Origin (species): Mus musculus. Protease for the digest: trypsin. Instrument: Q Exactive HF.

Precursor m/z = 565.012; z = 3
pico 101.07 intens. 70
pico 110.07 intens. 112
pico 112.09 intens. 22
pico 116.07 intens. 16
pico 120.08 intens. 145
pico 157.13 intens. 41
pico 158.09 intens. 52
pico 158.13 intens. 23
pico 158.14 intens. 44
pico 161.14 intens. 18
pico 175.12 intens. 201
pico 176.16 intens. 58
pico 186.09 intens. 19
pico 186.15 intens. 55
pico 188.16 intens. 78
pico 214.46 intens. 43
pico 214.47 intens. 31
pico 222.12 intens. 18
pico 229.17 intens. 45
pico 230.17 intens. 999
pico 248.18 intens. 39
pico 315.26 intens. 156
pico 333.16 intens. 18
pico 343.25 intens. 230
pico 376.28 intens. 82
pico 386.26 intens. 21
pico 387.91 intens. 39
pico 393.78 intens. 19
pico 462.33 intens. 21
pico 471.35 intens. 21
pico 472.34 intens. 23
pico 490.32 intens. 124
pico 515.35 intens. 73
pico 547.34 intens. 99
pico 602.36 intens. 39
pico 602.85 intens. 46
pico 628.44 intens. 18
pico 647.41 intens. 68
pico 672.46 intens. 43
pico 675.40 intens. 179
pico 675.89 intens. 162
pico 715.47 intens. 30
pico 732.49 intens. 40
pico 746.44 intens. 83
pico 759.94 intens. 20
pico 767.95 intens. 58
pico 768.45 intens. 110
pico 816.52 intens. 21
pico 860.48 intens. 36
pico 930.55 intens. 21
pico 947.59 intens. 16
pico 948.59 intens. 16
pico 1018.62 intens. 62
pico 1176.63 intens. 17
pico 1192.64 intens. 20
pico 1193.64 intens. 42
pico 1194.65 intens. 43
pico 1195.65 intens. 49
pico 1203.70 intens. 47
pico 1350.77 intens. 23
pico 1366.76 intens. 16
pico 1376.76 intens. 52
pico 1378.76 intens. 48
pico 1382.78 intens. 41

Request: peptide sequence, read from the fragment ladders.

The neutral mass is 1692.014 Da for the 3+ precursor at m/z 565.012.

y series, C-terminal residue first, counted from water plus a proton (19.018):
y1 175.12: +156.10 = R
y? 732.49: +557.37 = a gap, not read here
y? 947.59: +215.10 = a gap that could be N + T, or Q + S
y? 1018.62: +71.03 = A
y? 1203.70: +185.08 = a gap that could be A + N, or G + Q
y? 1350.77: +147.07 = F
The gap from the last y ion to the whole peptide (MH+) is 342.25, which corresponds to L/I with the terminal +229.16

The b ladder begins at 1.007 (a proton) and is read from the N-terminus:
b1 343.25: +342.24 = L/I with the terminal +229.16
b2 490.32: +147.07 = F
b3 547.34: +57.02 = G
b4 675.40: +128.06 = Q
b5 746.44: +71.04 = A
b6 860.48: +114.04 = N

The complement of y 732.49 lies 101.06 from b 860.48: T

These singly charged ions give only part of the sequence: (+229.16)-LFGQANT<gap 557.37>R. Mass does not tell L from I, so L stands for either.

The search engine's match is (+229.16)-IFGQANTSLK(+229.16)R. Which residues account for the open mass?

Gap 557.37 -> SLK(+229.16) (557.374)
Calculated mass 1692.009 Da; observed 1692.014 Da.

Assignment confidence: 99%
Explained peaks: whole tag at 230.17, b1 at 343.25, y1 at 175.12, b4 at 675.40, y10++ at 675.89, a1 at 315.26, imm(F) at 120.08, b2 at 490.32, b3 at 547.34, b5 at 746.44, y2-NH3 at 515.35, imm(Q) at 101.07, a4 at 647.41, y7 at 1018.62, y1-NH3 at 158.09, y9 at 1203.70, y9++ M+1 at 602.85, y4 at 732.49, y9++ at 602.36, b6 at 860.48, y4-NH3 at 715.47, y10 at 1350.77, imm(R-NH3) at 112.09, a2 at 462.33, y5-NH3 at 816.52, y6-NH3 at 930.55, int LK(+229.16) at 471.35, int GQ at 186.09, int FGQ at 333.16, y3-NH3 at 628.44, y6 at 947.59, y6 M+1 at 948.59